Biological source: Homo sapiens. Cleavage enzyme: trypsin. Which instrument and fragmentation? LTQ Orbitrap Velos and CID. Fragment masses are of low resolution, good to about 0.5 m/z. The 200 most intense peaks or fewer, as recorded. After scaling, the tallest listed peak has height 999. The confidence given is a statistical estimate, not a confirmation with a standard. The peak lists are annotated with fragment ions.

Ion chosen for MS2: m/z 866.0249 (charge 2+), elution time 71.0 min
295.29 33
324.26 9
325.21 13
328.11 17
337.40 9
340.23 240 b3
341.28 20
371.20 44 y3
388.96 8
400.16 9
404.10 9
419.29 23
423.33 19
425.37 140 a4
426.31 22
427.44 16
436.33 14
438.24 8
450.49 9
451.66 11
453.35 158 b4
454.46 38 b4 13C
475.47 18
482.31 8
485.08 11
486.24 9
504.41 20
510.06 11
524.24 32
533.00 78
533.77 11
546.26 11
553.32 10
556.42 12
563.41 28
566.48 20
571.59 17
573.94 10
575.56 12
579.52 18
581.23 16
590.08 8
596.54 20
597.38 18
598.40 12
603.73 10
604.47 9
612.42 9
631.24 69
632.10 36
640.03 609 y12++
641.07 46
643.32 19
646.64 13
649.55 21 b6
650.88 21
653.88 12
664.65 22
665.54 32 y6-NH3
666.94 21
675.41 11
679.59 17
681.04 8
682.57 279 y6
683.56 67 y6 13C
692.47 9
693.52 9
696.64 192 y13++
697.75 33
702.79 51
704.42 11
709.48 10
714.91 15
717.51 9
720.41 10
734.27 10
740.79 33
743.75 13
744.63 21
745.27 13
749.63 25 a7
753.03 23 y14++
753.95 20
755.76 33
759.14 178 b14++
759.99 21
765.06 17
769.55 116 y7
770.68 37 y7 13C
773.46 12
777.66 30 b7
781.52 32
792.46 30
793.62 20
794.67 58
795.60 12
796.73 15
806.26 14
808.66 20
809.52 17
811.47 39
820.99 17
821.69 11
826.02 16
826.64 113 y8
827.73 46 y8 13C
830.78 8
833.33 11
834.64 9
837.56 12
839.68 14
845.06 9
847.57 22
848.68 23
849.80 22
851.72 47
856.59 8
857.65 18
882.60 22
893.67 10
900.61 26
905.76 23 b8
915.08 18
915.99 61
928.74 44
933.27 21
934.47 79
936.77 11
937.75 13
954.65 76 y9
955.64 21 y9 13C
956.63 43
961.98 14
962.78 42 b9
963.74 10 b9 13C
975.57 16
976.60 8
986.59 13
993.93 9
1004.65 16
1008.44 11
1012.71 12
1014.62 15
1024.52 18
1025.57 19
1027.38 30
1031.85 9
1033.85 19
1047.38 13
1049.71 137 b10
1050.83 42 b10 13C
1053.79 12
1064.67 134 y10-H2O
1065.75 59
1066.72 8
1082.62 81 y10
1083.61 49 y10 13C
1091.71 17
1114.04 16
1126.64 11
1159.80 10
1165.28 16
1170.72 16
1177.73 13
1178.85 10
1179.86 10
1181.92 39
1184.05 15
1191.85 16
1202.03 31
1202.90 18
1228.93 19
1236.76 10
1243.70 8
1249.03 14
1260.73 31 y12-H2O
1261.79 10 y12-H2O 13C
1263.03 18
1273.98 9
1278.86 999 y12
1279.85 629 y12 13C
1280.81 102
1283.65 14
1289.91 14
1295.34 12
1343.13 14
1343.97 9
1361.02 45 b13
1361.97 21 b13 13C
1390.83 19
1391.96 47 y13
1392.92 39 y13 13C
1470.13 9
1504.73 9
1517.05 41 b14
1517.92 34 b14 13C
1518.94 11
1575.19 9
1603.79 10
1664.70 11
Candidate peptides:
* LLLIPVQQGSPTLRPV	99%
Modifications: none | Formula: C80H139N21O21 | Calculated mass: 1730.0454 Da | Backbone bonds with an ion: 10 of 15 | Protein match: MAX gene-associated protein (MGA, Q8IWI9) | Species: Homo sapiens | Cleavage: one end was not made by the enzyme | Residues the ladder does not order: P5-V6, P11-L13, P15-V16